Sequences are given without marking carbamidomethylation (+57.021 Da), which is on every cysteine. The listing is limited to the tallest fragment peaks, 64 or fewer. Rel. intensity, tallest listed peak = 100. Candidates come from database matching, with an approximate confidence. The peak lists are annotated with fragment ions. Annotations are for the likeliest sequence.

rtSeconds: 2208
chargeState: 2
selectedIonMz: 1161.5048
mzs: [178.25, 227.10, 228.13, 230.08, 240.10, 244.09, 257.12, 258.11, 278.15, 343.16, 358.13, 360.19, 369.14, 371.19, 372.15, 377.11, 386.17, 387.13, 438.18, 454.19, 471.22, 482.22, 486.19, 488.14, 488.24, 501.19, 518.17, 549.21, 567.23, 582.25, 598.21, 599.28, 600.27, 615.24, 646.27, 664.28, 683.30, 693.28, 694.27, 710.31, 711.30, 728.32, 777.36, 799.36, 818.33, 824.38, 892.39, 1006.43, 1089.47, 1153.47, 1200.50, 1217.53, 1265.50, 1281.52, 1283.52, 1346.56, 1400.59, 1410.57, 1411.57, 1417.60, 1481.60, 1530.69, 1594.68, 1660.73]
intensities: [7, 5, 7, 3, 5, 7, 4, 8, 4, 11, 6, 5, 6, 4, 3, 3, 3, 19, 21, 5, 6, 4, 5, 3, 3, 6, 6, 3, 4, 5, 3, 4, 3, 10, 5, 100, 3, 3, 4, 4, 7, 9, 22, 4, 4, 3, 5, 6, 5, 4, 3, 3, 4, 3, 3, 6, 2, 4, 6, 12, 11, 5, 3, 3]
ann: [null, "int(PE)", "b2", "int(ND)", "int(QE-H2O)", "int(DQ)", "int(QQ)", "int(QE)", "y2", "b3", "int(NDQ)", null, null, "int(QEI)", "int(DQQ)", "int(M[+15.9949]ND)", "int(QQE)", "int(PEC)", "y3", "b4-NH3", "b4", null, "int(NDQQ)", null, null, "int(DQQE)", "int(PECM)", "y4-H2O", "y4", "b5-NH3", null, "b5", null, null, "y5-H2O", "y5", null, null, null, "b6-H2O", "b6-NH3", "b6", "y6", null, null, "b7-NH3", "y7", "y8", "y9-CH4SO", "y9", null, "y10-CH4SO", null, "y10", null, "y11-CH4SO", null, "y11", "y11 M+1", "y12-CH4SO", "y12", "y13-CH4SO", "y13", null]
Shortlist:
- INDQQEIAEQM[+15.9949]NDLPECMK (prob. 99%)
Elemental formula: C93H152N26O37S3 | Theoretical neutral mass: 2320.9974 Da | Mass error: -1.0 ppm | Share of listed intensity explained: 83% | Taxon: Prevotella intermedia | Order taken from the database: I1-N2, M18-K19

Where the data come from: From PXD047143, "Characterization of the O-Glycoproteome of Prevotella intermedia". Source organism: Prevotella intermedia ATCC 25611 = DSM 20706. The sample: strain: ATCC 25611. The sample was digested using trypsin. Instrument used: Orbitrap Fusion Lumos.